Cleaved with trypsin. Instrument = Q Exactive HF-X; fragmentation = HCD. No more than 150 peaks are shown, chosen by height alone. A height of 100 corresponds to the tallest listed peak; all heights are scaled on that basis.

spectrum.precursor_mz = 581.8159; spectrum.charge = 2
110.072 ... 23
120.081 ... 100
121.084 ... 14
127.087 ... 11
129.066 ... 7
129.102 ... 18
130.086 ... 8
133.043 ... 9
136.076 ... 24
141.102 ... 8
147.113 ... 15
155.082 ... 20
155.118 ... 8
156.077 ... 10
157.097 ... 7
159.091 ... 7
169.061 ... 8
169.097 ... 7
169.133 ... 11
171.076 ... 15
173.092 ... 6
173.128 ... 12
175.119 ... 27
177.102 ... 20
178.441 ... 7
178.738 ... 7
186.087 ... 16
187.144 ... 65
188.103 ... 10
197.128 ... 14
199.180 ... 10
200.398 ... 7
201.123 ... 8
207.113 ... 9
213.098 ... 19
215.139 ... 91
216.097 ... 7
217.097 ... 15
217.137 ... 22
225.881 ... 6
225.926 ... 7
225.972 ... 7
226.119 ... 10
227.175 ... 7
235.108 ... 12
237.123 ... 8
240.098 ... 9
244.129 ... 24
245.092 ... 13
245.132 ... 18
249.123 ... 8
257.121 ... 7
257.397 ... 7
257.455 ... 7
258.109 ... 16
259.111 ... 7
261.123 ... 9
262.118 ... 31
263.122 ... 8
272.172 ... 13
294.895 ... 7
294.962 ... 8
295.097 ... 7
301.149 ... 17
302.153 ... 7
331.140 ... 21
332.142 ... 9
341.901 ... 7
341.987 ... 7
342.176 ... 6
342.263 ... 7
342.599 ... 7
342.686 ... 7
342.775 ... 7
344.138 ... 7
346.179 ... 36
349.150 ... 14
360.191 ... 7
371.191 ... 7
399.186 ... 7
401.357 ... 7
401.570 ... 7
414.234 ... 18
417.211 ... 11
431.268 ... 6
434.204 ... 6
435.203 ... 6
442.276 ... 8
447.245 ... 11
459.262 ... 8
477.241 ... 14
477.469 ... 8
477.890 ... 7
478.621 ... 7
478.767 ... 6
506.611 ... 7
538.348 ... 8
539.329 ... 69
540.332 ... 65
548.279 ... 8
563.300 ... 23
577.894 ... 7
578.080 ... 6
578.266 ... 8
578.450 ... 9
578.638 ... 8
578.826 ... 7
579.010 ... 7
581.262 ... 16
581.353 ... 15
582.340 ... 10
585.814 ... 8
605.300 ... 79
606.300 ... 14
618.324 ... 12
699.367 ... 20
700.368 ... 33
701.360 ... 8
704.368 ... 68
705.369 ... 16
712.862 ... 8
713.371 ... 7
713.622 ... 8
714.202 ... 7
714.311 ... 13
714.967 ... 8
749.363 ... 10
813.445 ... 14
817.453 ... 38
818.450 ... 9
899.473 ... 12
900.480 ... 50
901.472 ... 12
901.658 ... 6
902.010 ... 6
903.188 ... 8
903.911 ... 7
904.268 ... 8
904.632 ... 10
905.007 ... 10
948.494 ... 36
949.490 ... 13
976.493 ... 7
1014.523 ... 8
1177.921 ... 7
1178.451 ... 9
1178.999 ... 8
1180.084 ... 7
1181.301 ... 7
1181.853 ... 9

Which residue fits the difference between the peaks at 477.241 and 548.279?
Here the gap is 71.038, a match for alanine (A) with its residue mass of 71.037.

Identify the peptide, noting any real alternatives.
- TLMIVGASGTGR | near certain

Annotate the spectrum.
215.14  b2
605.30  y7
704.37  y8
187.14  a2
817.45  y9
346.18  b3
948.49  y10
175.12  y1
705.37  y8 isotope
477.24  y5
197.13  b2-H2O
606.30  y7 isotope
949.49  y10 isotope
818.45  y9 isotope
459.26  b4
548.28  y6
216.10  int(GAS)
431.27  a4

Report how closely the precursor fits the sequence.
The calculated value is m/z 581.8161, and the resulting error is -0.3 ppm.

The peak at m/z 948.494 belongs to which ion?
You are looking at y10 at m/z 948.494, which corresponds to the last 10 residues (MIVGASGTGR), charge 1+.

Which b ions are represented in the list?
b2, b3 and b4.